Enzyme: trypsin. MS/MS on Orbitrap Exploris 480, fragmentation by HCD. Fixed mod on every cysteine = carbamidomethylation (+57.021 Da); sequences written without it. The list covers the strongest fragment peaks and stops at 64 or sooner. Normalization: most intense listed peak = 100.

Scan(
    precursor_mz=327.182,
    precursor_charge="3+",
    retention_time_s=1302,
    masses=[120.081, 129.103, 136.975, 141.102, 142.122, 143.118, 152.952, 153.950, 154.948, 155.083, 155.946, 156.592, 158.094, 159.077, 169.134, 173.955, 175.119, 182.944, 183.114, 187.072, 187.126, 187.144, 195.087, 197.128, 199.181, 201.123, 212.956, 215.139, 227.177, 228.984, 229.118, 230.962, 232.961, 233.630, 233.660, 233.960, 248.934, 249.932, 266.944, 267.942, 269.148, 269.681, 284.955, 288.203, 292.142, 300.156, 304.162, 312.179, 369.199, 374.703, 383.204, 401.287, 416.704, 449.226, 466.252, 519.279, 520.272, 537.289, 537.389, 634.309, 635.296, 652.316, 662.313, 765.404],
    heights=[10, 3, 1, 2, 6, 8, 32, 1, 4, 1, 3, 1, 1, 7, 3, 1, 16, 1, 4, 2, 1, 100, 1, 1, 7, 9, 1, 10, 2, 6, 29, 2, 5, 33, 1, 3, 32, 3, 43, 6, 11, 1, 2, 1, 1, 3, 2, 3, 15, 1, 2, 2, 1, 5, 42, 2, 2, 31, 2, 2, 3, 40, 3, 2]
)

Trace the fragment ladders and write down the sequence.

With a charge of 3+, the precursor at m/z 327.182 amounts to 978.524 Da as a neutral molecule.

y ladder as read from the C-terminus, with water plus a proton (19.018) as the base:
y1 175.119: +156.101 = R
y2 312.179: +137.060 = H
y3 369.199: +57.020 = G
y4 466.252: +97.053 = P
y5 537.289: +71.037 = A
y6 652.316: +115.027 = D
y7 765.404: +113.088 = L/I
Spacing between the final y ion and MH+: 214.13 = perhaps L/I + T (order unknown)

The steps fix [214.13]LDAPGHR, where a mass stands for residues that they leave open. Any L could be I.

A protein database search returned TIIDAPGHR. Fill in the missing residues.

214.13: TI, 214.132 by calculation
Calculated mass 978.525 Da; observed 978.524 Da.

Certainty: very high
Fragment annotation: {"y1": 175.119, "y2": 312.179, "y2(2+)": 156.592, "y3": 369.199, "y4": 466.252, "y4(2+)": 233.630, "y5": 537.289, "y5(2+)": 269.148, "y6": 652.316, "y7": 765.404, "y7(2+)": 383.204, "b2": 215.139, "y1-NH3": 158.094, "y4-NH3": 449.226, "y6-H2O": 634.309, "y6-NH3": 635.296, "b2-H2O": 197.128, "a2": 187.144, "int PG": 155.083, "int DA-CO": 159.077, "int DA": 187.072, "int GH": 195.087, "int II-CO": 199.181, "int ID-CO": 201.123, "int II": 227.177, "int ID": 229.118, "int PGH": 292.142, "int IDA": 300.156}